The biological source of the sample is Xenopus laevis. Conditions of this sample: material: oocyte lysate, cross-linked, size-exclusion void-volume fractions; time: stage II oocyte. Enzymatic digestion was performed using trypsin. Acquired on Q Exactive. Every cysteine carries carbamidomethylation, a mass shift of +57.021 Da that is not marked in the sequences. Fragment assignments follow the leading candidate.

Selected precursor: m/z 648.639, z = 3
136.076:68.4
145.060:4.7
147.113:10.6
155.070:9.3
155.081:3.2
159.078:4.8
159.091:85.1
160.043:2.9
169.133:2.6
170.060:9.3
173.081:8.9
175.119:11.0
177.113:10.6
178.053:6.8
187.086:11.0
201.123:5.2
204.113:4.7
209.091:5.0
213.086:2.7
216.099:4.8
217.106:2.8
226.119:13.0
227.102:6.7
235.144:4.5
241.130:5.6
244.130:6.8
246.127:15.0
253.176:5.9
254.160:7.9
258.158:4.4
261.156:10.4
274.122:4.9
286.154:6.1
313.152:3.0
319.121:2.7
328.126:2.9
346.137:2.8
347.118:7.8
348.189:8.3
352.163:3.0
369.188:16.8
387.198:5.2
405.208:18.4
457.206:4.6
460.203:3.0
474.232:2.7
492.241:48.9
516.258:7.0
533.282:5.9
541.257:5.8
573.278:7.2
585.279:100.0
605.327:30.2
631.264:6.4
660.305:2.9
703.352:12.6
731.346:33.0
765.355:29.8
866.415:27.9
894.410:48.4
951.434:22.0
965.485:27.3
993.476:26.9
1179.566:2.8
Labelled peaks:
  147.113 y1 +K
  261.156 y2 +N
  348.189 y3 +S
  405.208 y4 +G
  492.241 y5 +S
  605.327 y6 +I
  765.355 y7 +C
  951.434 y8 +W
  258.158 b2 +TR
  573.278 b4 +WE
  660.305 b5 +S
  731.346 b6 +A
  894.410 b7 +Y
  993.476 b8 +V
  1179.566 b9 +W
  244.130 y2-NH3
  387.198 y4-H2O
  474.232 y5-H2O
  241.130 b2-NH3
  703.352 a6
  866.415 a7
  965.485 a8
  145.060 internal SG
  159.078 internal SA
  201.123 internal IS
  246.127 internal CI-CO
  274.122 internal CI
  286.154 internal VW
  319.121 internal WC-CO
  346.137 internal SGSN
  347.118 internal WC
  460.203 internal WCI
  136.076 Imm-Y
  159.091 Imm-W
Best candidate: TRWESAYVWCISGSNK - firm, 99%
Modifications: only the fixed ones
Elemental formula: C86H126N24O26S
Calculated mass: 1942.8996 Da
Intensity explained: 68%
Bond coverage: 13 of 15
Residues whose order the peaks leave open: T1-R2, W3-E4